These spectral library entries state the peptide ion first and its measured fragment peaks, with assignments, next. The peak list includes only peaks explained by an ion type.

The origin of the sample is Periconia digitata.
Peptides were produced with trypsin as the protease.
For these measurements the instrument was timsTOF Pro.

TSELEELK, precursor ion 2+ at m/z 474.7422
[260.194,27] <y2>
[300.114,79] <b3-H2O>
[371.228,34] <y3-H2O>
[389.230,42] <y3>
[431.208,60] <b4>
[459.203,14] <internal SELE>
[465.739,44] <parent-H2O²⁺>
[501.217,80] <internal ELEE>
[518.277,194] <y4>
[542.239,30] <b5-H2O>
[560.258,43] <b5>
[631.361,563] <y5>
[689.299,17] <b6>
[742.392,179] <y6-H2O>
[760.402,927] <y6>
[829.424,109] <y7-H2O>
[847.437,999] <y7>
[948.484,70] <parent>
Match confidence: firm, 99%